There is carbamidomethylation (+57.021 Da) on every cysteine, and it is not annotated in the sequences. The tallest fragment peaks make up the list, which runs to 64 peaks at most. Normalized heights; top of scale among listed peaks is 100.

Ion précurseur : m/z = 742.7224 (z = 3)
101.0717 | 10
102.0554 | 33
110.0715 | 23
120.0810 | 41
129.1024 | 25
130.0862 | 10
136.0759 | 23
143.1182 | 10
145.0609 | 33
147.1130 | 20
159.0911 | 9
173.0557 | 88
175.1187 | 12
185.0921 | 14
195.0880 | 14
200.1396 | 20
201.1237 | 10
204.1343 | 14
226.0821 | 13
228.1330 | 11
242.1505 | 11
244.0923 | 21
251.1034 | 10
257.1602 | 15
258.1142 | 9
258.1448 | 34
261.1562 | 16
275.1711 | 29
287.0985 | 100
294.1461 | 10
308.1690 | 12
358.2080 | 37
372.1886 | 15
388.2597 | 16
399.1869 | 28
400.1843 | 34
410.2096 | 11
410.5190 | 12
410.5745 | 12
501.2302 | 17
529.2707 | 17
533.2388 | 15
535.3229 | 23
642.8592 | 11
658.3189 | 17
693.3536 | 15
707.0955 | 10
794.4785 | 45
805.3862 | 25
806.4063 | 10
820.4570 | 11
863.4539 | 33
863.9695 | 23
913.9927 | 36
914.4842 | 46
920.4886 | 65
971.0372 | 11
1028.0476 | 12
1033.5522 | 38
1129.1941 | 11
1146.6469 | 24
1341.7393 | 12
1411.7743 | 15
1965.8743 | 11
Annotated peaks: [(147.1130, "y1 +K"), (275.1711, "y2 +Q"), (388.2597, "y3 +I"), (535.3229, "y4 +F"), (863.4539, "y7 +AQE"), (920.4886, "y8 +G"), (1033.5522, "y9 +I"), (1146.6469, "y10 +L"), (1411.7743, "y13 +AGH"), (913.9927, "y17^2+"), (173.0557, "b1 +(carb)-E"), (287.0985, "b2 +N"), (400.1843, "b3 +L"), (501.2302, "b4 +T"), (129.1024, "y1-H2O"), (130.0862, "y1-NH3"), (257.1602, "y2-H2O"), (258.1448, "y2-NH3"), (145.0609, "a1"), (372.1886, "a3"), (195.0880, "int. GH"), (200.1396, "int. NL-CO"), (228.1330, "int. NL"), (242.1505, "int. IQ"), (308.1690, "int. GHL"), (101.0717, "imm Q"), (102.0554, "imm E"), (110.0715, "imm H"), (120.0810, "imm F")]
Best hit: (carb)-ENLTSNIAGHLIGAQEFIQK
How sure: strong
Other possibilities: none
Elemental formula: C97H156N28O32 | Calculated monoisotopic mass: 2225.1440 Da | Error: +0.6 ppm | Bonds covered: 13 of 19 | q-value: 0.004 | Protein match: Catalase (DPMN_042143, A0A9D4HWP6) | Position in protein: 455-474 | Neutral mass: 2225.145 Da

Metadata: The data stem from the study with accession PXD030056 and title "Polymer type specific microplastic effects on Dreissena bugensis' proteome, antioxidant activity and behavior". Species of origin: Dreissena rostriformis bugensis. The protein sample was treated with trypsin for digestion. Instrument for these spectra: Q Exactive HF-X.